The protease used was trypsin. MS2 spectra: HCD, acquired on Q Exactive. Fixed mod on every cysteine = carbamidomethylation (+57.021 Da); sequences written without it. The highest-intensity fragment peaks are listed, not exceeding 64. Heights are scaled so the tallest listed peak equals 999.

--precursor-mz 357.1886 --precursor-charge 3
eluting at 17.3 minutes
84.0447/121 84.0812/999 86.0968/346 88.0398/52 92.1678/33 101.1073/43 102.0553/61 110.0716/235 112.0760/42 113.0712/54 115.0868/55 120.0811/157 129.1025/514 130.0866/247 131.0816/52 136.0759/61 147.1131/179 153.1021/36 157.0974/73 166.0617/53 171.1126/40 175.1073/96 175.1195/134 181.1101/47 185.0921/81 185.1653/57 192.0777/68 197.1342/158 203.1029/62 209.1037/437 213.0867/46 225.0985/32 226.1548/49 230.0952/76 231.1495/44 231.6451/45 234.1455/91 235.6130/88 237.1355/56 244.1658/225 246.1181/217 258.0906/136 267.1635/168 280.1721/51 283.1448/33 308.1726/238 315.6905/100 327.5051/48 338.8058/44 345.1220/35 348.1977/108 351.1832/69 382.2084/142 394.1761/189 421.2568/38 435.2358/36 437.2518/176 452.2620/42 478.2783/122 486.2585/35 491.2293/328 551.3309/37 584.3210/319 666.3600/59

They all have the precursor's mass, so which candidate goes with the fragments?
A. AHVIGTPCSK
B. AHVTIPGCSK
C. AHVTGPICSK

A (AHVIGTPCSK).

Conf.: 0.99
Peak annotations: y1 +K (147.1131); y2 +S (234.1455); y3 +C (394.1761); y4 +P (491.2293); y4²⁺ (246.1181); b2 +AH (209.1037); b3 +V (308.1726); b4 +I (421.2568); b5 +G (478.2783); y1-H2O (129.1025); y1-NH3 (130.0866); a2 (181.1101); parent-H2O³⁺ (351.1832); PCS internal (345.1220); Imm-K-NH3 (84.0812); Imm-L/I (86.0968); Imm-K (101.1073); Imm-H (110.0716)